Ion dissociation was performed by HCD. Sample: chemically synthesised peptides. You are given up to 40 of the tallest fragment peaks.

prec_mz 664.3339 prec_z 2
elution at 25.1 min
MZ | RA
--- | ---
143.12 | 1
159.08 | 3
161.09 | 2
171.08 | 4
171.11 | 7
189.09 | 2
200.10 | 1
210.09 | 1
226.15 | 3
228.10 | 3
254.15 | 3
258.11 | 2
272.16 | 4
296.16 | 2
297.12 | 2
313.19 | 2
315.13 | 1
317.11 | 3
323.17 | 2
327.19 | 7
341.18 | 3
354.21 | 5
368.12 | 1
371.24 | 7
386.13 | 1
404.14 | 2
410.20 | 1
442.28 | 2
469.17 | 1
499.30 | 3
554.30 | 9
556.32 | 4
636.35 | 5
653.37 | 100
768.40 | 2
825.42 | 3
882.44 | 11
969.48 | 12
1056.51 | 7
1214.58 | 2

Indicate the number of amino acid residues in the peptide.
Peptide length = 15 residues.

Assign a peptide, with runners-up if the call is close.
{"LGTSSGGDPGGAPRV": "secure, 99%"}

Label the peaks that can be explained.
653.37 y7, 969.48 y11, 882.44 y10, 327.19 y7++, 1056.51 y12, 171.11 b2, 371.24 y3, 354.21 y3-NH3, 636.35 y7-NH3, 171.08 internal-TS-H2O, 556.32 y6, 272.16 b3, 825.42 y9, 159.08 internal-GT, 317.11 internal-SGGD, 341.18 b4-H2O, 499.30 y5, 254.15 b3-H2O, 768.40 y8, 1214.58 y14, 161.09 internal-TS-CO, 442.28 y4, 189.09 internal-TS, 143.12 a2

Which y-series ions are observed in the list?
y3, y4, y5, y6, y7, y8, y9, y10, y11, y12 and y14.

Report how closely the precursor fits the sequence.
m/z calculated: 664.3337. Resulting error: +0.3 ppm.

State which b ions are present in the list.
b2 and b3.

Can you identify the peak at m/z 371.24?
m/z 371.24 corresponds to y3, i.e. the last 3 residues (PRV), charge 1+.